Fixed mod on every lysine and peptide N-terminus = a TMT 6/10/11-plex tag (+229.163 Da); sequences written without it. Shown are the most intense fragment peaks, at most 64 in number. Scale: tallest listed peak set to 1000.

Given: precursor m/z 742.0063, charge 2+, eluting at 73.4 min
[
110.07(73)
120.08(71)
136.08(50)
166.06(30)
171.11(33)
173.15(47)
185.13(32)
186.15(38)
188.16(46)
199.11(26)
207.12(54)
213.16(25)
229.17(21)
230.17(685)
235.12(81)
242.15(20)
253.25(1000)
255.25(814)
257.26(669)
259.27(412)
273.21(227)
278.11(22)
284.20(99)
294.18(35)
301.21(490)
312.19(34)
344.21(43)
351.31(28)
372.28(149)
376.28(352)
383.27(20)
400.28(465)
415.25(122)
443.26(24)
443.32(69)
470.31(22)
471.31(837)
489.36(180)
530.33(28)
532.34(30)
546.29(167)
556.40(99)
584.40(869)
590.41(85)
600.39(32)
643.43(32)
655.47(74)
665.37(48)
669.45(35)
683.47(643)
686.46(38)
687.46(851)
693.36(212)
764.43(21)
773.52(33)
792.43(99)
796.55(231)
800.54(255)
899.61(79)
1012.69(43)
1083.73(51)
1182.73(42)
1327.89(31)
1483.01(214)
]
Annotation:
- y1, 376.28
- y2, 489.36
- y3, 590.41
- y4, 687.46
- y5, 800.54
- y6, 899.61
- y7, 1012.69
- y8, 1083.73
- b1, 301.21
- b2, 400.28
- b3, 471.31
- b4, 584.40
- b5, 683.47
- b6, 796.55
- y4-H2O, 669.45
- a1, 273.21
- a2, 372.28
- a3, 443.32
- a4, 556.40
- a5, 655.47
- parent, 1483.01
- int VA, 171.11
- int AL, 185.13
- int PT, 199.11
- int LV, 213.16
- int VAL, 284.20
- int LPT-H2O, 294.18
- int LPT, 312.19
- int VALV, 383.27
- tag ion, 230.17
Sequence: AVALVLPTLK
How sure: almost certain, 99%
Calculated mass: 1481.9951 Da
Explained intensity: 62%
Neutral mass: 1481.998 Da
Stretches of unproven order: none
Probably mixed in: NAMFVPHYNLNANSIIYALKGR/4 at m/z 741.91, with b2 415.25, b3 546.29, b4 693.36, y5 773.52, b5 792.43

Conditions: The specimen is from Lathyrus oleraceus subsp. oleraceus. The sample: material: seed protein isolate. Protease for the digest: trypsin. The mass spectrometer used for acquisition was Q Exactive.